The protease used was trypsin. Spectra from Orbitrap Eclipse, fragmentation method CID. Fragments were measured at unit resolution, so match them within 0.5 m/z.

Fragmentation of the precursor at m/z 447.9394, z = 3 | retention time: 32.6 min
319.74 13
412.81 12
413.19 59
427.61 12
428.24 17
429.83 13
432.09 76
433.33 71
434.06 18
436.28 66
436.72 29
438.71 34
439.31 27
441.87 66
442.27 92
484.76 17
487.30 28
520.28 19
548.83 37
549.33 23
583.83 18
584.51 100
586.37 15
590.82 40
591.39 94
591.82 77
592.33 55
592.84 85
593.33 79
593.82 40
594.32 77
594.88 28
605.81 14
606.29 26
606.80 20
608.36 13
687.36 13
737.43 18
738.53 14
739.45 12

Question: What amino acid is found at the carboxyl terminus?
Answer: R (arginine).

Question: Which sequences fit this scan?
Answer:
- [TMTpro]-RGHTVLAGAR (prob. 99%)

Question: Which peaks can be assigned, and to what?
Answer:
584.51 b9++
442.27 precursor-H2O+++
413.19 y8++
548.83 b8++
487.30 y5
520.28 b7++
428.24 b5++
484.76 b6++
586.37 y6
687.36 y7

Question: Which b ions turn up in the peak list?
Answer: b5, b6, b7, b8 and b9.

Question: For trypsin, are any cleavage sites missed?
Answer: 1 left uncut: after R1.